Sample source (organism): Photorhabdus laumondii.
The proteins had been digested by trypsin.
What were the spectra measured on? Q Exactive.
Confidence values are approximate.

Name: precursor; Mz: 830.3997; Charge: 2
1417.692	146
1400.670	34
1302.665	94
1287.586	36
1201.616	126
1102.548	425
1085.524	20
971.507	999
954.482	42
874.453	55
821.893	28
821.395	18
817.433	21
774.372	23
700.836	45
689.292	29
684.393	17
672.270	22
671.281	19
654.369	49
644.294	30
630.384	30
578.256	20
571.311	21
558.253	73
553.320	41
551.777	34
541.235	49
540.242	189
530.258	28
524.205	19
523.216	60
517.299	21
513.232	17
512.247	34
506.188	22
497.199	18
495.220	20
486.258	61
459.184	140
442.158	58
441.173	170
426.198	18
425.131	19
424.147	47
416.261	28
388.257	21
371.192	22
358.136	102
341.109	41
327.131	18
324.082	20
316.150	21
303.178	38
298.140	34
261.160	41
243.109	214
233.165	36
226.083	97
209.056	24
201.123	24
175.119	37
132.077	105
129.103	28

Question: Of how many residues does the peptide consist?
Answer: Peptide length = 14 residues.

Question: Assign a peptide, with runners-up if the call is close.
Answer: NQDTVMPGYTHLQR, probability 99%

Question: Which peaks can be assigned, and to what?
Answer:
y1: 175.119
int(TV): 201.123
b2-NH3: 226.083
b2: 243.109
int(DTV-H2O): 298.140
y2: 303.178
int(DTV): 316.150
b3-NH3: 341.109
b3: 358.136
y3: 416.261
b4-H2O: 441.173
b4-NH3: 442.158
b4: 459.184
y8²⁺: 486.258
a5: 530.258
b5-H2O: 540.242
y9²⁺: 551.777
y4: 553.320
b5: 558.253
y5: 654.369
b6-H2O: 671.281
b6-NH3: 672.270
b6: 689.292
y12-NH3²⁺: 700.836
y6: 817.433
precursor-H2O²⁺: 821.395
precursor-NH3²⁺: 821.893
y7: 874.453
y8-NH3: 954.482
y8: 971.507
y9-NH3: 1085.524
y9: 1102.548
y10: 1201.616
y11: 1302.665
y12-NH3: 1400.670
y12: 1417.692